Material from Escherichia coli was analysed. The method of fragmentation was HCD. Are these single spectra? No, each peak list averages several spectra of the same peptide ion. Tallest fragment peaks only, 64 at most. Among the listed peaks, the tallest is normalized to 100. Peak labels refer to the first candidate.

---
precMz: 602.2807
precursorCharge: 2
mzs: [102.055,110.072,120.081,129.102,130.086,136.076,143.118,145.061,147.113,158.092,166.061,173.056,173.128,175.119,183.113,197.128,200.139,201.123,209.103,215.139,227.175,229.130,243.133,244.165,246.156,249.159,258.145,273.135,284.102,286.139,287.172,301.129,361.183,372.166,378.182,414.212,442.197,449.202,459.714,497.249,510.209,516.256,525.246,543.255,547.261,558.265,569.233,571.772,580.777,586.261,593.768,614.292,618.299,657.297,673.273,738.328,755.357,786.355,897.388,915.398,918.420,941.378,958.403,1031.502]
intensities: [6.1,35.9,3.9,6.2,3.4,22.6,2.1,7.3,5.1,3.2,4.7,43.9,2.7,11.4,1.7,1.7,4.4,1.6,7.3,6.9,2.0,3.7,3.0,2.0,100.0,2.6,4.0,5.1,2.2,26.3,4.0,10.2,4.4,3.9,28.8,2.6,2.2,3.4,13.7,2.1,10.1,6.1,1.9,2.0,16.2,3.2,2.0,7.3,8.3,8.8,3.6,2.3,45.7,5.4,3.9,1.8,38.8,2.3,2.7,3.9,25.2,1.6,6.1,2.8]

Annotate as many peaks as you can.
175.119 y1+ +R, 246.156 y2+ +A, 361.183 y3+ +D, 547.261 y4+ +W, 618.299 y5+ +A, 755.357 y6+ +H, 378.182 y6++, 918.420 y7+ +Y, 459.714 y7++, 1031.502 y8+ +I, 516.256 y8++, 173.056 b1+ +(carb)-E, 286.139 b2+ +I, 449.202 b3+ +Y, 586.261 b4+ +H, 657.297 b5+ +A, 958.403 b7+ +WD, 158.092 y1-NH3+, 229.130 y2-NH3+, 738.328 y6-NH3+, 145.061 a1+, 258.145 a2+, 558.265 a4+, 593.768 parent-NH3++, 209.103 int. HA, 273.135 int. YH-CO, 301.129 int. YH, 372.166 int. YHA, 414.212 int. IYH, 510.209 int. HAWD, 102.055 E immonium, 110.072 H immonium, 136.076 Y immonium

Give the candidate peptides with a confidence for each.
(carb)-EIYHAWDAR (prob. 0.99)

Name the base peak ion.
m/z: 246.156 | Ion: y2+ | Description: the last 2 residues (AR), charge 1+

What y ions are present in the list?
y1, y2, y3, y4, y5, y6, y7 and y8.

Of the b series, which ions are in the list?
b1, b2, b3, b4, b5 and b7.

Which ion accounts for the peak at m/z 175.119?
The peak at m/z 175.119 is y1+: the last residue (R), charge 1+.